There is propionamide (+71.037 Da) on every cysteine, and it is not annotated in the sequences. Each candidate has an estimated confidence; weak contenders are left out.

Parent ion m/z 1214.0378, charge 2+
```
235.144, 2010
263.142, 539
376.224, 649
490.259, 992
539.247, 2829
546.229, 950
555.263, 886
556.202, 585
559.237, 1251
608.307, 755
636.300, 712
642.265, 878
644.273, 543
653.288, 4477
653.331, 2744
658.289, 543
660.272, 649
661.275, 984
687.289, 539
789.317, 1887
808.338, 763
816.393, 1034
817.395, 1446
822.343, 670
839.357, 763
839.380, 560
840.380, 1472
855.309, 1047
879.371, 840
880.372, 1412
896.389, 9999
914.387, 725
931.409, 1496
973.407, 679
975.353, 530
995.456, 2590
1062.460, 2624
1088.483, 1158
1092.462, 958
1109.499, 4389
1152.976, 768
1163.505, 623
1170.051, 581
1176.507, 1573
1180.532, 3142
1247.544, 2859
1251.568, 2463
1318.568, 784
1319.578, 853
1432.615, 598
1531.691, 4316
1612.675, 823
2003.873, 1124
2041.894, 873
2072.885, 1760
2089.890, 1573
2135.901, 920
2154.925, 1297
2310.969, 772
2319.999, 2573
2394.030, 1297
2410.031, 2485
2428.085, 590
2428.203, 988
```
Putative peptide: VYINYYDMNAANVGWNNSTFA
Posterior probability: 99%
PTMs: none
Formula: C110H151N27O34S
Calculated monoisotopic mass: 2426.0637 Da
Mass error: -1.1 ppm
Share of listed intensity explained: 68%
Backbone bonds with an ion: 16 of 20
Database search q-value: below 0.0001
Protein's organism: Homo sapiens
Order not fixed by the main ion series: V1-Y2, N17-S18, T19-A21
Fragment ions:
m/z 235.144: a2
m/z 263.142: b2
m/z 376.224: b3
m/z 490.259: b4
m/z 539.247: y5
m/z 556.202: internal-NYYD
m/z 636.300: b5-NH3
m/z 653.288: y6
m/z 653.331: b5
m/z 816.393: b6
m/z 822.343: y7-NH3
m/z 839.357: y7
m/z 879.371: y8-NH3
m/z 896.389: y8
m/z 914.387: b7-NH3
m/z 931.409: b7
m/z 995.456: y9
m/z 1062.460: b8
m/z 1092.462: y10-NH3
m/z 1109.499: y10
m/z 1163.505: y11-NH3
m/z 1176.507: b9
m/z 1180.532: y11
m/z 1247.544: b10
m/z 1251.568: y12
m/z 1318.568: b11
m/z 1319.578: b11 13C
m/z 1432.615: b12
m/z 1531.691: b13
m/z 2072.885: b18-NH3
m/z 2089.890: b18
m/z 2310.969: y20-NH3
m/z 2319.999: b20-H2O

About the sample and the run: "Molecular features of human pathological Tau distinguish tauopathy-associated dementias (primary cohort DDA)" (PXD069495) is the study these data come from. In terms of species, the sample is from Homo sapiens. Conditions of this sample: material: cerebral cortex; clinical group: chronic traumatic encephalopathy; extract: sarkosyl-insoluble fraction. The digest was prepared with trypsin. Acquired on timsTOF Pro.